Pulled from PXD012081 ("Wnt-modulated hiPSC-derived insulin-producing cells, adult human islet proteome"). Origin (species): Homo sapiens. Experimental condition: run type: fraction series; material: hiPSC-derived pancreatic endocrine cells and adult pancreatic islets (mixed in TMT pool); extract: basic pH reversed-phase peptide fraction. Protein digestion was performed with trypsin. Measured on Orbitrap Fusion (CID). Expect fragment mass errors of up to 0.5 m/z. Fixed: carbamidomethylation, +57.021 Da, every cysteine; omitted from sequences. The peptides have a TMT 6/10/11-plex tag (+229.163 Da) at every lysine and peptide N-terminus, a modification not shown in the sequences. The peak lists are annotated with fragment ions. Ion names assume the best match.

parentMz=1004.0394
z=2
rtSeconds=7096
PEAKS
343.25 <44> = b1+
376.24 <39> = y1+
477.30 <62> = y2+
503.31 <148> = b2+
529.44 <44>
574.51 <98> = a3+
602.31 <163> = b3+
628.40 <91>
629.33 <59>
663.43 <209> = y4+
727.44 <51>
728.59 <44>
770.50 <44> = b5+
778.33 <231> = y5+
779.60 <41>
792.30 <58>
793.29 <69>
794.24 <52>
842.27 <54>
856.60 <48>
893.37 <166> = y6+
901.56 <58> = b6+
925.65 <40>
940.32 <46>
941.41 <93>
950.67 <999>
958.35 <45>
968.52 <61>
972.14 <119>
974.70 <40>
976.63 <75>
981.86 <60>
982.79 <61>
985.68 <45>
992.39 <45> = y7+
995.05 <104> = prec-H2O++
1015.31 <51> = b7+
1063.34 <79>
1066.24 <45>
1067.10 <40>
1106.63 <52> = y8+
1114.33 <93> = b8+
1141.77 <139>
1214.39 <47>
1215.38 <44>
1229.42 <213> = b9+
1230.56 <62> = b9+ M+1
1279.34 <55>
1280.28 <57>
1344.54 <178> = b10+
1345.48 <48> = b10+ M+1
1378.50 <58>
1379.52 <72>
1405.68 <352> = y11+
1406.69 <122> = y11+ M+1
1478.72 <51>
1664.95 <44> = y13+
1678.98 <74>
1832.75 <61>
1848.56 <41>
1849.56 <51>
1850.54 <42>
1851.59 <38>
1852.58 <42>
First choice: LCVPAMNVN[+0.9840]DSVTK (0.99)
Chemical formula: C80[13C]8H149N19[15N]2O27S2 | Intensity explained: 44% | Bond coverage: 11 of 13 | Measured neutral mass: 2006.064 Da